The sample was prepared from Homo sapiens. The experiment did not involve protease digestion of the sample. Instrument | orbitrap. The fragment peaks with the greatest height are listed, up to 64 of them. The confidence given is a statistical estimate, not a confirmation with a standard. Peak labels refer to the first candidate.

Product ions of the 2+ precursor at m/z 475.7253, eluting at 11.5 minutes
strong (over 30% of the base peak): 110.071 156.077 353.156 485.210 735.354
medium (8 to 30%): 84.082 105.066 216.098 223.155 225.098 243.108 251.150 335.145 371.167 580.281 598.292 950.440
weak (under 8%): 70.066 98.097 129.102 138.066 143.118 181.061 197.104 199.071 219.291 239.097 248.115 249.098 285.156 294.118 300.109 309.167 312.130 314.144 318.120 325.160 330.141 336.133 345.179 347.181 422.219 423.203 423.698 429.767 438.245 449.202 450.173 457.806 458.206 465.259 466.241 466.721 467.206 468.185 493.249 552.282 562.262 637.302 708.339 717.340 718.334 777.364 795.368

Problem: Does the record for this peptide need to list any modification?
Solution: No, none.

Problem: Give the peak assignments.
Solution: {"y7": 735.354, "Imm-H": 110.071, "y1": 156.077, "b3": 353.156, "y5": 485.210, "y6": 598.292, "y2": 243.108, "precursor": 950.440, "b5": 580.281, "b2": 216.098, "b3-H2O": 335.145, "int HI-CO": 223.155, "y2-H2O": 225.098, "int HI": 251.150, "y4": 371.167, "b4": 466.241, "y7-H2O": 717.340, "y5-NH3": 468.185, "b2-NH3": 199.071, "int QHIN": 493.249, "precursor-NH3++": 467.206, "y8-NH3++": 423.698, "b3-NH3": 336.133, "b8-H2O": 777.364, "y1-H2O": 138.066, "a4": 438.245, "y3": 314.144, "b7": 708.339, "y8-H2O++": 423.203, "int NGAS": 330.141, "precursor-H2O++": 466.721, "b8": 795.368, "y7-NH3": 718.334, "int ING": 285.156, "a3": 325.160, "b6": 637.302}

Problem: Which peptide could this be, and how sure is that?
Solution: SQHINGASH - high

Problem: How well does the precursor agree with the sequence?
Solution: That is an error of -0.6 ppm, since the calculated m/z is 475.7256.